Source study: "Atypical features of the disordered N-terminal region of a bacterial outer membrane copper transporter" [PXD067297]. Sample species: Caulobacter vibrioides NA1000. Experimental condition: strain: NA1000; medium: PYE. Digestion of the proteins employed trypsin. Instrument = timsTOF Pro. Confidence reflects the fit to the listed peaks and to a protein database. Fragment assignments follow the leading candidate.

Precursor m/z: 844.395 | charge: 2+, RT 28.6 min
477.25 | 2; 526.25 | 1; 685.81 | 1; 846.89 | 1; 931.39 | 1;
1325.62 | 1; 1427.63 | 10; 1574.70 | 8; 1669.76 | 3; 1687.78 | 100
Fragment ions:
477.25  y4
526.25  b9++
685.81  y11++
1427.63  y12
1574.70  y13
1687.78  prec
Call: IFGPTKDYEC[Carbamidomethyl]LC[Carbamidomethyl]GK, probability 90%
Modified residues: carbamidomethylation on C10 and carbamidomethylation on C12 | Elemental formula: C74H114N18O23S2 | Share of listed intensity explained: 95% | Precursor neutral mass: 1686.775 Da